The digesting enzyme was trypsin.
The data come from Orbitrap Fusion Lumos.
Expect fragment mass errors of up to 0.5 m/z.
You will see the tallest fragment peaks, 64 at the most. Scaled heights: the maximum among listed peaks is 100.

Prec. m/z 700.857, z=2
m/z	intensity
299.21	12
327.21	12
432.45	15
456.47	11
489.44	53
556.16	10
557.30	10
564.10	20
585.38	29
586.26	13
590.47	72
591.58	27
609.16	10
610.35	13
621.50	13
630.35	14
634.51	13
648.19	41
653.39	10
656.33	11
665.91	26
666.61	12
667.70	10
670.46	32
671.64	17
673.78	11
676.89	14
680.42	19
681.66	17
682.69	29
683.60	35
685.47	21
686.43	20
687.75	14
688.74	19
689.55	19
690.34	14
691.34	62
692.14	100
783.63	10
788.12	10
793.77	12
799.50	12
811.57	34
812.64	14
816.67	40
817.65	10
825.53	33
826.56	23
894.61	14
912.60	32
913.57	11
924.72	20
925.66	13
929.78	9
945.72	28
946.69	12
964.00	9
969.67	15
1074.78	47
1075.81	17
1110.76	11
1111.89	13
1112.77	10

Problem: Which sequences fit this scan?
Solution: YYEEIITGGTVR
Confidence: 0.99
Also possible: none

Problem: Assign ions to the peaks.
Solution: {"y4": 432.45, "y5": 489.44, "y6": 590.47, "y8": 816.67, "y9": 945.72, "y10": 1074.78, "b2": 327.21, "b3": 456.47, "b4": 585.38, "b6": 811.57, "b7": 912.60, "b8": 969.67, "b5-H2O": 680.42, "b7-H2O": 894.61, "a2": 299.21, "a5": 670.46, "prec-H2O 2+": 692.14, "b4 iso1": 586.26, "y6 iso1": 591.58, "b6 iso1": 812.64, "y8 iso1": 817.65, "b7 iso1": 913.57, "y9 iso1": 946.69, "y10 iso1": 1075.81}

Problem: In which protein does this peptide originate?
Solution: 4-hydroxy-4-methyl-2-oxoglutarate aldolase (SELMODRAFT_133175, D8T6M3), residues 10 to 21 (shared; other genes: 1).

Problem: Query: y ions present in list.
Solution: y4, y5, y6, y8, y9 and y10.